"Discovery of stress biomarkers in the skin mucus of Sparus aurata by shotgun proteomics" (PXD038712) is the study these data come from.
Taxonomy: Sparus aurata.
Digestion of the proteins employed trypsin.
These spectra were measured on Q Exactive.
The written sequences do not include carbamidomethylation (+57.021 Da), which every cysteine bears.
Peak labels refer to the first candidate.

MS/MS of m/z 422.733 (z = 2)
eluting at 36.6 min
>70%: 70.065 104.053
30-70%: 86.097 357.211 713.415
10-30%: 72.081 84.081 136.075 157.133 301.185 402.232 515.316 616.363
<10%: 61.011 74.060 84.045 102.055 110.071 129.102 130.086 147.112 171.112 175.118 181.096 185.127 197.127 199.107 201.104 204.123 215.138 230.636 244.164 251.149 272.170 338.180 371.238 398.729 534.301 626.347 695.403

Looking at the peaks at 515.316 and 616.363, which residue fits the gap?
They sit 101.047 apart, and that matches threonine (T) (residue mass 101.048).

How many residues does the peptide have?
8 residues long.

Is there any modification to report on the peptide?
Nope.

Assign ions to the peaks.
imm M at 104.053 | imm P at 70.065 | y7++ at 357.211 | imm L/I at 86.097 | y7 at 713.415 | y6 at 616.363 | y4 at 402.232 | imm K-NH3 at 84.081 | y3 at 301.185 | y5 at 515.316 | y1-H2O at 129.102 | y1 at 147.112 | y2 at 244.164 | internal-PT-H2O at 181.096 | internal-PT-CO at 171.112 | internal-PT at 199.107 | a2 at 201.104 | imm T at 74.060 | y1-NH3 at 130.086 | y7-H2O at 695.403 | internal-TI-H2O at 197.127 | internal-TI at 215.138

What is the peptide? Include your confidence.
MPTITGPK - very strong, 99%

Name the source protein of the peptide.
AHNAK nucleoprotein (AHNAK, A0A671VWS5), residues 2278 to 2285.

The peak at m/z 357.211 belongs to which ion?
The peak at m/z 357.211 belongs to y7++, i.e. the last 7 residues (PTITGPK), charge 2+.

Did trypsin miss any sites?
The peptide contains none.

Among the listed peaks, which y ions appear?
y1, y2, y3, y4, y5, y6 and y7.